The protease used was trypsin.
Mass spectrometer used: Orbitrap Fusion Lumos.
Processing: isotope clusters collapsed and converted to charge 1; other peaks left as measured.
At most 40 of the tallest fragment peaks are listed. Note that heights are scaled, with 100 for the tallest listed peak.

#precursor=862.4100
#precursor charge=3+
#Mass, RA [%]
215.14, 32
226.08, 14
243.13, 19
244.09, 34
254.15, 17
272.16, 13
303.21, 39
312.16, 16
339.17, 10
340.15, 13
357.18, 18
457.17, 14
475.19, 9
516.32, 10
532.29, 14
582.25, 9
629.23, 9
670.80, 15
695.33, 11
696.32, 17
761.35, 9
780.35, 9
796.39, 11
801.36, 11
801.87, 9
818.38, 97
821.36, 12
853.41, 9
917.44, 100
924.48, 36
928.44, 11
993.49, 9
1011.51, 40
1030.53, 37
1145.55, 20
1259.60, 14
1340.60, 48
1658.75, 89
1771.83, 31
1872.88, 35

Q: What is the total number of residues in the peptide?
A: 24 residues.

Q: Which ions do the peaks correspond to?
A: internal-LT (215.14), b2-H2O (226.08), internal-IE (243.13), b2 (244.09), internal-TIG-H2O (254.15), internal-TIG (272.16), y2 (303.21), b3-H2O (339.17), b3-NH3 (340.15), b3 (357.18), y4 (532.29), b5-H2O (582.25), b6-H2O (695.33), b6-NH3 (696.32), y6 (761.35), b7-H2O (796.39), y7 (818.38), y16-NH3++ (821.36), y8 (917.44), y18-NH3++ (928.44), y19++ (993.49), y9 (1030.53), y10 (1145.55), y11 (1259.60), y16 (1658.75), y17 (1771.83), y18 (1872.88)

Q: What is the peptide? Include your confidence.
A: QDIENLTIGGGNNNDIVGNDNDKR (0.99)

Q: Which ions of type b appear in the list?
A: b2 and b3.

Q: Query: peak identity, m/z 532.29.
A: The peak at m/z 532.29 comes from y4, that is, the last 4 residues (NDKR), charge 1+.

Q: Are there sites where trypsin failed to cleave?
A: 1 missed, following K23.

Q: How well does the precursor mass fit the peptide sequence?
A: Calculated m/z 862.4111 implies an error of -1.2 ppm.